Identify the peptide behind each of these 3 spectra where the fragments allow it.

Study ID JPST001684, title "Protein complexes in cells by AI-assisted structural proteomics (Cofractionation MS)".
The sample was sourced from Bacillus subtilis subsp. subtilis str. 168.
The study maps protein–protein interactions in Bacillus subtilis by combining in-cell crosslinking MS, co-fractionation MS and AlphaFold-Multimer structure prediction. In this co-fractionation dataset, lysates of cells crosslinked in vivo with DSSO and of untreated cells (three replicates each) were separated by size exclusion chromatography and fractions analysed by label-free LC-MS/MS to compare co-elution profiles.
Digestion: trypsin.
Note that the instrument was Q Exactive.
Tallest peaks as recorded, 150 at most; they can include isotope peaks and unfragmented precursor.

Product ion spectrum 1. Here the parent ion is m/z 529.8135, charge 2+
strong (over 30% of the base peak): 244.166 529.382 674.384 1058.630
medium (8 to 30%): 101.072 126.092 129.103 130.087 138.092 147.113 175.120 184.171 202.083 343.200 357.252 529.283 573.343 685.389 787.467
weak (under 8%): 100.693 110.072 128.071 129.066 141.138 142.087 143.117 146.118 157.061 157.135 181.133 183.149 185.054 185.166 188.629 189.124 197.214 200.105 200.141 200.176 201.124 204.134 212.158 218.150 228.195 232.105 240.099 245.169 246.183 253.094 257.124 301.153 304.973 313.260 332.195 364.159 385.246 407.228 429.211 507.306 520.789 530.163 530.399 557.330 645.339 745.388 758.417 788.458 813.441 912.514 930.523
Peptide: KE[+14.0157]LERLEK 90%
Modified residues: methylation on E2 | Calculated mass: 1057.6132 Da | Intensity explained: 36% | Bond coverage: 4 of 7 | Observed mass: 1057.612 Da | Residues whose order the peaks leave open: E4-E7
Fragment matches: 147.113 y1, 674.384 y5, 787.467 y6, 930.523 y7, 385.246 b3, 912.514 b7, 129.103 y1-H2O, 130.087 y1-NH3, 244.166 a2, 357.252 a3, 245.169 a2 isotope

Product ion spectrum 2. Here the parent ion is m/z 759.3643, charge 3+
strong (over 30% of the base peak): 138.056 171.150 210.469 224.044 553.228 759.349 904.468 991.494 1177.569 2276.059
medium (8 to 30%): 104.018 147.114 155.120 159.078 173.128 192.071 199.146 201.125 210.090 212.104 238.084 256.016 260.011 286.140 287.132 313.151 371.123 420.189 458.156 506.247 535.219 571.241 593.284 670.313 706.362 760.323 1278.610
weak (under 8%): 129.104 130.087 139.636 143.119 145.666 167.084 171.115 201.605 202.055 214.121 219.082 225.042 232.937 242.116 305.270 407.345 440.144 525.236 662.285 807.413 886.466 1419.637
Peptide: N[-17.0265]GTDSLVVAGTTGESPTLSTEEK 70%; alternatively something else 30%
Observed mass: 2275.071 Da
Fragment matches: 147.114 y1, 506.247 y4, 593.284 y5, 706.362 y6, 807.413 y7, 904.468 y8, 991.494 y9, 1177.569 y11, 1278.610 y12, 371.123 b4, 458.156 b5, 571.241 b6, 670.313 b7, 129.104 y1-H2O, 130.087 y1-NH3, 886.466 y8-H2O, 238.084 b3-H2O, 440.144 b5-H2O, 553.228 b6-H2O, 143.119 VA-CO internal, 159.078 GT internal, 171.115 VA internal, 171.150 VV-CO internal, 173.128 SL-CO internal, 199.146 VV internal, 201.125 SL internal, 286.140 SPT internal

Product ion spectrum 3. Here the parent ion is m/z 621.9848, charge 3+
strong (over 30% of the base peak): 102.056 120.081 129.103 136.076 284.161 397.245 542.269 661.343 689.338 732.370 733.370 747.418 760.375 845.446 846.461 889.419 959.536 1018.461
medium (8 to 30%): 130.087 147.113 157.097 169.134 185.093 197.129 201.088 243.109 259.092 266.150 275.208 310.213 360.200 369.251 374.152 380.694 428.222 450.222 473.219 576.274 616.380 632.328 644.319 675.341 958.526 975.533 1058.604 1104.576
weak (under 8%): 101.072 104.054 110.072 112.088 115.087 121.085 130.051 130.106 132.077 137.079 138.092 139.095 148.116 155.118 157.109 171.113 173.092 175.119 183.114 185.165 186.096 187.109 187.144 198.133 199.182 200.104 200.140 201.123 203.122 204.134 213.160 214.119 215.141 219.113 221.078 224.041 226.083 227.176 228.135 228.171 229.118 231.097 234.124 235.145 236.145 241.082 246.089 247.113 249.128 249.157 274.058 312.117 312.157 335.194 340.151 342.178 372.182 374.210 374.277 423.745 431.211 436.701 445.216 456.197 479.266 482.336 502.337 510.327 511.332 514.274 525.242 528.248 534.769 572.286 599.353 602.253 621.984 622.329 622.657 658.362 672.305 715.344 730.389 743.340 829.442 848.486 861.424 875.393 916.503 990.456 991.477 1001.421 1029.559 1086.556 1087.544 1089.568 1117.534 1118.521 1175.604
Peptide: RQE[+14.0157]NFAEEVMNQVKK 50%; alternatively R[+14.0157]QENFAEEVMNQVKK 40%
Same sequence; the site is what is uncertain.
Observed mass: 1862.933 Da
Fragment matches (top candidate): 147.113 y1, 275.208 y2, 374.277 y3, 502.337 y4, 616.380 y5, 747.418 y6, 374.210 y6++, 423.745 y7++, 975.533 y8, 1104.576 y9, 1175.604 y10, 428.222 b3, 542.269 b4, 689.338 b5, 760.375 b6, 380.694 b6++, 889.419 b7, 445.216 b7++, 1018.461 b8, 1117.534 b9, 129.103 y1-H2O, 130.087 y1-NH3, 599.353 y5-NH3, 730.389 y6-NH3, 479.266 y8-H2O++, 1086.556 y9-H2O, 1087.544 y9-NH3, 525.242 b4-NH3, 672.305 b5-NH3, 743.340 b6-NH3, 372.182 b6-NH3++, 436.701 b7-NH3++, 514.274 a4, 661.343 a5, 861.424 a7, 621.984 p+++, 342.178 NQV internal, 374.152 MNQ internal, 473.219 VMNQ internal, 101.072 Q immonium, 102.056 E immonium, 104.054 M immonium, 112.088 R-NH3 immonium, 120.081 F immonium, 121.085 F immonium isotope, 130.106 y1-H2O isotope, 148.116 y1 isotope